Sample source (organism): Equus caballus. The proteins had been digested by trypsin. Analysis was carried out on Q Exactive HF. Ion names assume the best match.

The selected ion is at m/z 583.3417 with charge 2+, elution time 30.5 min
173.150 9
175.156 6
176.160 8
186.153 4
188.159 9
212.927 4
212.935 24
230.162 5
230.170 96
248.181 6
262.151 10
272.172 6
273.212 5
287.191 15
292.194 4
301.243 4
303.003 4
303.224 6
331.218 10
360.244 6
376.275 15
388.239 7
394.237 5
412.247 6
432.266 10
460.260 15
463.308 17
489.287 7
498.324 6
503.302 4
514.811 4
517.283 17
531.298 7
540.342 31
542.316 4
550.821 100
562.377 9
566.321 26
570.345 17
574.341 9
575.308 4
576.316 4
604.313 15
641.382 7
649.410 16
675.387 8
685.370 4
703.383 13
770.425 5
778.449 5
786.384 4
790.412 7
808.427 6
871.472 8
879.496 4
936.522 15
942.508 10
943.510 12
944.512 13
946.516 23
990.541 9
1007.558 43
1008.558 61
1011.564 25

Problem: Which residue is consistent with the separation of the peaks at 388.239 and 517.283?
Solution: Gap of 129.044 observed, consistent with residue mass 129.043 for glutamate (E).

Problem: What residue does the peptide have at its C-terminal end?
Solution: K, that is, lysine.

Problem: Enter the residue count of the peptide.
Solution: A total of 7 residues.

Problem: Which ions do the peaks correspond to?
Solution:
230.17	whole tag
287.19	b1
360.24	a2
376.28	y1
388.24	b2
463.31	y2
489.29	a3
517.28	b3
562.38	y3
574.34	p-H2O++
576.32	a4
604.31	b4
649.41	y4
675.39	a5
685.37	b5-H2O
703.38	b5
778.45	y5
790.41	b6
879.50	y6

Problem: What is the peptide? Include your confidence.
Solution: (tmt)-GTESVSK(tmt)
Reliability: very strong, 99%